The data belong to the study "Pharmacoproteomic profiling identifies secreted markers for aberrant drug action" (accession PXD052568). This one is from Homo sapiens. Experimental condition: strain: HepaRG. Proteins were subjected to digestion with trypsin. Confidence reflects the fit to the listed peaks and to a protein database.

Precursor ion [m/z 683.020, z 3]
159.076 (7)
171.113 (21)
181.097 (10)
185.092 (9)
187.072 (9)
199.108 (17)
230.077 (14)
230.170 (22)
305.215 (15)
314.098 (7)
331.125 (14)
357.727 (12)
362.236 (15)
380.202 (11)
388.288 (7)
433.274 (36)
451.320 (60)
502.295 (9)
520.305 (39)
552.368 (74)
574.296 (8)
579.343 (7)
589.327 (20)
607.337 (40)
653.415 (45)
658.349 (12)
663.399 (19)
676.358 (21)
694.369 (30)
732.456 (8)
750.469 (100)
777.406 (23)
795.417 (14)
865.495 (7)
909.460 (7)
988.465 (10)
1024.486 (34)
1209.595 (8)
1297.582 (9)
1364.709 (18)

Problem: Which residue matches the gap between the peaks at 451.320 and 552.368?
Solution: Gap 101.048: threonine (T), residue mass 101.048.

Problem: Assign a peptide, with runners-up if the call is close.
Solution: (tmtpro)-GASSSTNDASDPTTK(tmtpro) (confidence 99%)

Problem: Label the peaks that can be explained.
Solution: 159.08 = AS internal | 171.11 = PT-CO internal | 181.10 = PT-H2O internal | 187.07 = DA internal | 199.11 = PT internal | 230.08 = ND internal | 305.22 = tag ion | 331.13 = TND internal | 362.24 = b1 | 433.27 = b2 | 451.32 = y1 | 502.30 = b3-H2O | 520.31 = b3 | 552.37 = y2 | 579.34 = a4 | 589.33 = b4-H2O | 607.34 = b4 | 653.42 = y3 | 676.36 = b5-H2O | 694.37 = b5 | 732.46 = y4-H2O | 750.47 = y4 | 777.41 = b6-H2O | 795.42 = b6 | 865.50 = y5 | 909.46 = b7 | 1024.49 = b8 | 1297.58 = b11

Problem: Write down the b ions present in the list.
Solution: b1, b2, b3, b4, b5, b6, b7, b8 and b11.

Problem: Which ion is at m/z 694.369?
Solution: Ion: b5. m/z: 694.369. Corresponds to the first 5 residues (GASSS), charge 1+.